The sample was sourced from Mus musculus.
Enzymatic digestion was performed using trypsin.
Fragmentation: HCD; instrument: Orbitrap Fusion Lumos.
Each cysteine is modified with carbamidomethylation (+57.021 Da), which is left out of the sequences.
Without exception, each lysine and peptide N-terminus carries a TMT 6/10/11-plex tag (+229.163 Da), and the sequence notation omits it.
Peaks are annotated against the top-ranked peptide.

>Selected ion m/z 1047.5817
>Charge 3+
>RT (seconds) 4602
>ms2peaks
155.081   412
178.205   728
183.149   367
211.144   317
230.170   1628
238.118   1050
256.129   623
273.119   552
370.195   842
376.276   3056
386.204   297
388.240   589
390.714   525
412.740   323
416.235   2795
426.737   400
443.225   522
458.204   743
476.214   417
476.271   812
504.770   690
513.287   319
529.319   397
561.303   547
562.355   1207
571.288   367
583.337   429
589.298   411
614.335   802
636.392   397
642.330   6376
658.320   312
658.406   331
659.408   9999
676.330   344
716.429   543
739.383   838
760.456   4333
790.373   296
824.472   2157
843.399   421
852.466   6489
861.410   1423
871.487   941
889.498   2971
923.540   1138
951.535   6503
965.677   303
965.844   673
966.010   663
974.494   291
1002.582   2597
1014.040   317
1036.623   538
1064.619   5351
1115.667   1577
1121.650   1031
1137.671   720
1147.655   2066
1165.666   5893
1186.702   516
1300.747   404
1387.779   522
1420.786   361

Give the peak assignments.
int. PG (155.081), int. PI-CO (183.149), int. PI (211.144), cleaved tag (230.170), int. TPG-H2O (238.118), int. TPG (256.129), int. SNA (273.119), y(1) (376.276), int. LSNA (386.204), a(2) (388.240), b(2) (416.235), int. PGTYG (476.214), b(3) (513.287), y(2) (562.355), int. PGTYGL (589.298), a(4) (614.335), b(4) (642.330), y(3) (659.408), b(5) (739.383), y(4) (760.456), a(6) (824.472), b(6) (852.466), y(5)-H2O (871.487), y(5) (889.498), a(7) (923.540), b(7) (951.535), y(6) (1002.582), a(8) (1036.623), b(8) (1064.619), y(7) (1115.667), a(9) (1137.671), b(9)-H2O (1147.655), b(9) (1165.666), y(8) (1186.702), y(9) (1300.747), y(10) (1387.779), b(12) (1420.786)

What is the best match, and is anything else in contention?
GEPEPIVLTPGTYGLSNALLETPWK - confident, 99%